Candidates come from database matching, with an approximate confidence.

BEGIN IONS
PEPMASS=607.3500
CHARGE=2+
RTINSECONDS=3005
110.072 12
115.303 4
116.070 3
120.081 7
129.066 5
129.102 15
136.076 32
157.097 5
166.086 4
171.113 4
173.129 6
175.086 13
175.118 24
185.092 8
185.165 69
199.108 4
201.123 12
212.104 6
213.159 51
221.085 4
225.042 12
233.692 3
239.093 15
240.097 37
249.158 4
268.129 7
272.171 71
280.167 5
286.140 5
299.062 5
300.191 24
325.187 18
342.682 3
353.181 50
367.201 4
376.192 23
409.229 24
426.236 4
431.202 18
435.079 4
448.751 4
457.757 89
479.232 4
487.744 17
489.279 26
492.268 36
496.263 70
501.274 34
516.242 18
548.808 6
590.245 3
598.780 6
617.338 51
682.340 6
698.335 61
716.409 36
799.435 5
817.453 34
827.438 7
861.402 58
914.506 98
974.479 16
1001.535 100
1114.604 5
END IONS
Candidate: VLSPTVQISNR
Conf.: 0.99
Matched intensity: 56%
Source protein: RalA-binding protein 1 (RALBP1, Q15311)
Protein's organism: Homo sapiens
Precursor neutral mass: 1212.685 Da
Fragment matches: 1001.535 is y9, 914.506 is y8, 457.757 is y8^2, 185.165 is a2, 213.159 is b2, 617.338 is y5, 716.409 is y6, 492.268 is y9-H2O^2, 817.453 is y7, 501.274 is y9^2, 489.279 is y4, 409.229 is y7^2, 300.191 is b3, 175.118 is y1, 376.192 is y3, 201.123 is internal LS, 185.092 is internal SP, 268.129 is internal SPT-H2O, 548.808 is y10-H2O^2, 173.129 is internal LS-CO, 799.435 is y7-H2O, 286.140 is internal SPT, 157.097 is internal SP-CO, 171.113 is internal PT-CO, 426.236 is internal PTVQ, 199.108 is internal PT, 448.751 is y8-H2O^2

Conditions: Sample from Homo sapiens. Recorded for this sample: strain: HCC1143; material: cells; extract: HLA class I bound peptides (immunoprecipitation); method: Q Exactive. The peptide ions were fragmented by HCD.